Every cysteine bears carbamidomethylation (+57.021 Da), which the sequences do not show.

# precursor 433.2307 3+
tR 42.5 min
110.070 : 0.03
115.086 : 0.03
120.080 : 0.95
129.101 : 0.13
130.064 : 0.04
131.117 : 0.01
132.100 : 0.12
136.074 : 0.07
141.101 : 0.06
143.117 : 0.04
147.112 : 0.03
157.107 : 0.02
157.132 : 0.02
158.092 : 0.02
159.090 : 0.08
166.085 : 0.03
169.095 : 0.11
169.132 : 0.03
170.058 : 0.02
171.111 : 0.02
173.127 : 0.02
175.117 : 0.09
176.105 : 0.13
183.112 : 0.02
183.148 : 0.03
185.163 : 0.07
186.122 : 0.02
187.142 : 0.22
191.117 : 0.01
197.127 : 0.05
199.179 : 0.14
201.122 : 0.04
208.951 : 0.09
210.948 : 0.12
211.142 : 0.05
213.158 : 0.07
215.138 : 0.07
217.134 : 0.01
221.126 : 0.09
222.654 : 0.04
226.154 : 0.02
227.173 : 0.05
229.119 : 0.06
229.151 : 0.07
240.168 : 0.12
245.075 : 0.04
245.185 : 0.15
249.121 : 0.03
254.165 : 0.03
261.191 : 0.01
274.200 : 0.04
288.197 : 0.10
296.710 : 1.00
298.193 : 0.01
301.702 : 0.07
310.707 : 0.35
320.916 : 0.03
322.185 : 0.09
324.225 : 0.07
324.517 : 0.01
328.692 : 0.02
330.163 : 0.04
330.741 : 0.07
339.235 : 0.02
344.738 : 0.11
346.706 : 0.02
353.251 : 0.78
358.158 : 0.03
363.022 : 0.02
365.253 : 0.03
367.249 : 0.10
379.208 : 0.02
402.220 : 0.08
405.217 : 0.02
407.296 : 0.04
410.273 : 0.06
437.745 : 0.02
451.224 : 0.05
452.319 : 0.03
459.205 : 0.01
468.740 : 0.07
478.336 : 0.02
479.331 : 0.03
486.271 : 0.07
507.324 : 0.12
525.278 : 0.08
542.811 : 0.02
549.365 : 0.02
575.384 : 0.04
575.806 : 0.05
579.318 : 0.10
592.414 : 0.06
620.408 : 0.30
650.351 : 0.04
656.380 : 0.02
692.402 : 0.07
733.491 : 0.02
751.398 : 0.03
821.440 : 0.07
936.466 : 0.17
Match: FTLDELKEFR
Probability: 65%
Other possibilities: FTIDELKEFR [35%]
Precursor neutral mass: 1296.670 Da
Matched peaks (first sequence):
* 120.080 = imm F
* 936.466 = y7
* 579.318 = y4
* 221.126 = a2
* 175.117 = y1
* 322.185 = y2
* 525.278 = y8 2+
* 402.220 = y6-H2O 2+
* 468.740 = y7 2+
* 692.402 = y5
* 821.440 = y6
* 451.224 = y3
* 575.806 = y9 2+
* 330.163 = int. TLD
* 358.158 = int. LDE
* 249.121 = b2
* 346.706 = y5 2+
* 158.092 = y1-NH3
* 157.107 = y1-H2O
* 459.205 = int. TLDE

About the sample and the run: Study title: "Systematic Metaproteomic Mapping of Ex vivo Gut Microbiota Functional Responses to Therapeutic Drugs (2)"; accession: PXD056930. Experimental condition: organism: human gut metagenome; material: feces (ex vivo cultured gut microbiota). Proteolysis was carried out with trypsin. Fragment spectra were generated by HCD and measured on Orbitrap Exploris 480.